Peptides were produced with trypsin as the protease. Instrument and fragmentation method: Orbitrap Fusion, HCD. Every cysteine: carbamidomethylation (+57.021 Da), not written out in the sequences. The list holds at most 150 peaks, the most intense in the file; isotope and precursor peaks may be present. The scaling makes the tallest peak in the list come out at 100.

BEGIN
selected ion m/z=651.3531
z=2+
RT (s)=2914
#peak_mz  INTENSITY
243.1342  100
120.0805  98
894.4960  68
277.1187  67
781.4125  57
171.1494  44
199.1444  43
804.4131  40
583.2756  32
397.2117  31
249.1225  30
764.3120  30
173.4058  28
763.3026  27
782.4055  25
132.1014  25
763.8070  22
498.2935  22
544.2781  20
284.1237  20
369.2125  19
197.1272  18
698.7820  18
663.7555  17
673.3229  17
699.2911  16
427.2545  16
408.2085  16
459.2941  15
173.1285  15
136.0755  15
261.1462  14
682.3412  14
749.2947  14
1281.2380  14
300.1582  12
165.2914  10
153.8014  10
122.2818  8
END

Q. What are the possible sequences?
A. VVIDAPEGLFEL
Confidence in the match: 0.99

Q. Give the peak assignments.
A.
120.0805	Imm-F
132.1014	y(1)
171.1494	a(2)
199.1444	b(2)
243.1342	y(2)-H2O
249.1225	int FE-CO
261.1462	y(2)
277.1187	int FE
284.1237	int DAP
300.1582	int IDA
397.2117	int IDAP
408.2085	y(3)
427.2545	b(4)
498.2935	b(5)
544.2781	int PEGLF
673.3229	int PEGLFE
781.4125	b(8)
804.4131	y(7)
894.4960	b(9)

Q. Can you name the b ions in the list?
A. b2, b4, b5, b8 and b9.

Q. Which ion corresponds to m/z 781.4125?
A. m/z 781.4125 is due to b(8), that is, the first 8 residues (VVIDAPEG), charge 1+.